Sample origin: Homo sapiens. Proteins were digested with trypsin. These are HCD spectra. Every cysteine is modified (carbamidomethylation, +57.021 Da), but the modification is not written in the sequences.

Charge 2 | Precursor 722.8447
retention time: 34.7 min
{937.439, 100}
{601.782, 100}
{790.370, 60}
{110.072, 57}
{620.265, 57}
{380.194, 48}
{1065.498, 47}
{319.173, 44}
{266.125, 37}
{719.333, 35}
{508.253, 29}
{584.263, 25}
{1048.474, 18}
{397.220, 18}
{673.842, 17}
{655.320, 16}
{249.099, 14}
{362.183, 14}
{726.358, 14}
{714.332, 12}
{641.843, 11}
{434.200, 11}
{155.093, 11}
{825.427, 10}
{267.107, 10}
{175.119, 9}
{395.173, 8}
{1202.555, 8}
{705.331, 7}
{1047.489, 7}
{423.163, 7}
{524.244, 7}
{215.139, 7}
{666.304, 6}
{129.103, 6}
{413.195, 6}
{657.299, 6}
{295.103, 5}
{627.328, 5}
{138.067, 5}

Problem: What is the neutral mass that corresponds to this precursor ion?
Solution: 1443.675 Da, the result of (m/z minus 1.00728) times 2.

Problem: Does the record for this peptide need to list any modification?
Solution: The answer is no.

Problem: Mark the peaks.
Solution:
175.119 → y1
319.173 → y3
434.200 → y4
620.265 → y6
719.333 → y7
790.370 → y8
937.439 → y9
1065.498 → y10
1202.555 → y11
601.782 → y11^2
666.304 → y12^2
380.194 → b3
508.253 → b4
655.320 → b5
726.358 → b6
825.427 → b7
1047.489 → y10-H2O
1048.474 → y10-NH3
524.244 → y10-H2O^2
657.299 → y12-H2O^2
362.183 → b3-H2O
215.139 → a2
627.328 → a5
714.332 → prec-NH3^2
249.099 → internal EH-H2O
266.125 → internal HQ
267.107 → internal EH
413.195 → internal HQF
110.072 → immonium H

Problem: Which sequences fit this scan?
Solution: LEHQFAVGEDSGR (very high)

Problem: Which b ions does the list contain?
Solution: b3, b4, b5, b6 and b7.

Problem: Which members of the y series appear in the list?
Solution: y1, y3, y4, y6, y7, y8, y9, y10, y11 and y12.

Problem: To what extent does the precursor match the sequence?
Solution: Expected m/z 722.8444; deviation +0.4 ppm.